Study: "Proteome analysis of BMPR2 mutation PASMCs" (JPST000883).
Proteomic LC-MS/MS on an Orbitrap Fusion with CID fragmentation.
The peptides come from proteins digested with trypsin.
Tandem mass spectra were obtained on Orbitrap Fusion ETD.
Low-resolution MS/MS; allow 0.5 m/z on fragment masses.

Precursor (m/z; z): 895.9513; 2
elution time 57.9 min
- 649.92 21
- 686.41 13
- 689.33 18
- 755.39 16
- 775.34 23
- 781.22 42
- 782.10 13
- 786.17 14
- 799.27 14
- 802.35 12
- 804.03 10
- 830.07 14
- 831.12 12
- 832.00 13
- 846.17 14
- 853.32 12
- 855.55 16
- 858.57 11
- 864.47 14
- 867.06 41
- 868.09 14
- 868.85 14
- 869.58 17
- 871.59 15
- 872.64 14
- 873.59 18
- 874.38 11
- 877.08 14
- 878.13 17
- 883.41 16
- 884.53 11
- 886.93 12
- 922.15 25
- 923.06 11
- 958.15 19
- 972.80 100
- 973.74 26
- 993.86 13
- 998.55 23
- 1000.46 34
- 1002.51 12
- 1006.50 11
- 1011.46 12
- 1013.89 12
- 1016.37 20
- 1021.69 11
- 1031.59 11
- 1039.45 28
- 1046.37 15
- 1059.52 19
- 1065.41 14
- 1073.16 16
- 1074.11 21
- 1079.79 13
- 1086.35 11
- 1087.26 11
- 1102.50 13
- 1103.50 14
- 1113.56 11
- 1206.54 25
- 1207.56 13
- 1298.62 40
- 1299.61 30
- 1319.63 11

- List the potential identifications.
  #1 KDLDIFGLNPADESTR (near certain)

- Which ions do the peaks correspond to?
  y11 at 1206.54, y7 at 775.34, y10 at 1059.52, y15++ at 832.00, y11 isotope at 1207.56, y9 at 1002.51, precursor-H2O++ at 886.93, b10 at 1113.56, y12 at 1319.63

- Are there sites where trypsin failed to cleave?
  1, namely after K1.

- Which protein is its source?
  Platelet-derived growth factor receptor alpha (Pdgfra, P26618), residues 703 to 718.

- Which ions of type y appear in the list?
  y7, y9, y10, y11, y12 and y15.

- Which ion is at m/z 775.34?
  You are looking at y7 at m/z 775.34, which corresponds to the last 7 residues (PADESTR), charge 1+.